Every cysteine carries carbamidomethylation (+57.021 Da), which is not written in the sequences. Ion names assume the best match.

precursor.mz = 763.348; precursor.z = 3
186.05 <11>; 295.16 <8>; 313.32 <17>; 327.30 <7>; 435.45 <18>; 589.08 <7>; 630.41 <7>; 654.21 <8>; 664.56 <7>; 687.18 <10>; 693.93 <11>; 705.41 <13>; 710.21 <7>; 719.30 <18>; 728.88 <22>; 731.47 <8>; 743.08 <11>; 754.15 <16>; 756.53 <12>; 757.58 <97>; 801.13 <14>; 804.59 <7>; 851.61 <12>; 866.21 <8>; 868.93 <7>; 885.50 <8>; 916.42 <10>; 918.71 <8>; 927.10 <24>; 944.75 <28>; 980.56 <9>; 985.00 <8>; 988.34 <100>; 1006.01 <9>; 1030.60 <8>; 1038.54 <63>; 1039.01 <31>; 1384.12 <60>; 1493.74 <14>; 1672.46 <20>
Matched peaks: 435.45 y3 +LFR, 851.61 y7, 589.08 y10^2 +HGM, 801.13 y14^2, 916.42 y16^2 +CA, 944.75 y17^2 +G, 630.41 y17^3, 988.34 y18^2 +S, 313.32 b3 +NVV, 654.21 b13^2, 719.30 b14^2 +M, 705.41 b20^3, 756.53 y13-H2O^2, 295.16 b3-H2O, 804.59 b16-H2O^2, 918.71 b18-H2O^2, 186.05 a2, 731.47 a8, 757.58 p-H2O^3
Potential peptides: {"NVVSGCAAHTDHGMGMLDLFR": "90%"}
Modifications: only the fixed ones; Chemical formula: C95H150N30O30S3; Calculated monoisotopic mass: 2287.0296 Da; Explained intensity: 53%; Cleavages seen: 9 of 20; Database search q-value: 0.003; Organism: Desulfonema limicola; Observed mass: 2287.022 Da; Residues whose order the peaks leave open: N1-V3, C6-A7, A8-D11, H12-G13, G15-D18, L19-F20

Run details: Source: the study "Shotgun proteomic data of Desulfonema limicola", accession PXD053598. organism=Desulfonema limicola str. Jadebusen. The sample was digested using trypsin. MS instrument: Bruker Daltonics amaZon series. Fragments were measured at unit resolution, so match them within 0.5 m/z.